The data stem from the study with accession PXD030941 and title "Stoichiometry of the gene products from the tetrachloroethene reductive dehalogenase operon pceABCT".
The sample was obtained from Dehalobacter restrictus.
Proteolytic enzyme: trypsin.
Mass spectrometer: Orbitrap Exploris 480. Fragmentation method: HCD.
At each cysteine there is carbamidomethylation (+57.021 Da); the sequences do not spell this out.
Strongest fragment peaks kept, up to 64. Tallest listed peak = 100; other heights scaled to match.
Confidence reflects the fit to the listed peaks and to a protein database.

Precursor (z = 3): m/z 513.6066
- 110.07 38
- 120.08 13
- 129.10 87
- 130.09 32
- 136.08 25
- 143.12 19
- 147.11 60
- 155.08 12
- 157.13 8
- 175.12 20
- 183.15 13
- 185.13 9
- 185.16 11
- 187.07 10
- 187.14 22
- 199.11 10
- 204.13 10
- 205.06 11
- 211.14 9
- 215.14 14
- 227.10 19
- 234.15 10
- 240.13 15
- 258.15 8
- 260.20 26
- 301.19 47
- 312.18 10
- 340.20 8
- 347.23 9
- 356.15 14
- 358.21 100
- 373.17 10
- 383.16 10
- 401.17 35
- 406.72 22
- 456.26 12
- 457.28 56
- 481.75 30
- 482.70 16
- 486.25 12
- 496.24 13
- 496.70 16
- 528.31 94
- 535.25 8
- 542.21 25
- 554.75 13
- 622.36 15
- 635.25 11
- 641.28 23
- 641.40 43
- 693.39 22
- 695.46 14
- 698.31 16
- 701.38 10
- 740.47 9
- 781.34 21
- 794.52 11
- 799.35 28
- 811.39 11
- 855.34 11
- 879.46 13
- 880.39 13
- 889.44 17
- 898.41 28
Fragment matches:
* 147.11 = y(1) +K
* 204.13 = y(2) +G
* 301.19 = y(3) +P
* 358.21 = y(4) +G
* 457.28 = y(5) +V
* 528.31 = y(6) +A
* 641.40 = y(7) +I
* 740.47 = y(8) +V
* 258.15 = b(2) +EK
* 799.35 = b(7)
* 898.41 = b(8) +V
* 129.10 = y(1)-18
* 130.09 = y(1)-17
* 340.20 = y(4)-18
* 240.13 = b(2)-18
* 781.34 = b(7)-18
* 155.08 = int(GP)
* 157.13 = int(IA-28)
* 185.13 = int(IA)
* 187.07 = int(EG)
* 199.11 = int(PQ(+0.98)-28)
* 227.10 = int(PQ(+0.98))
* 356.15 = int(PQ(+0.98)E)
* 542.21 = int(PQ(+0.98)EGE)
* 641.28 = int(PQ(+0.98)EGEV)
Peptide matches:
* EKPQ(+0.98)EGEVIAVGPGK [90%]
Molecular formula: C67H111N17O24
Theoretical neutral mass: 1537.7988 Da
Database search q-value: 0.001
Residues whose order the peaks leave open: E1-K2, P3-E7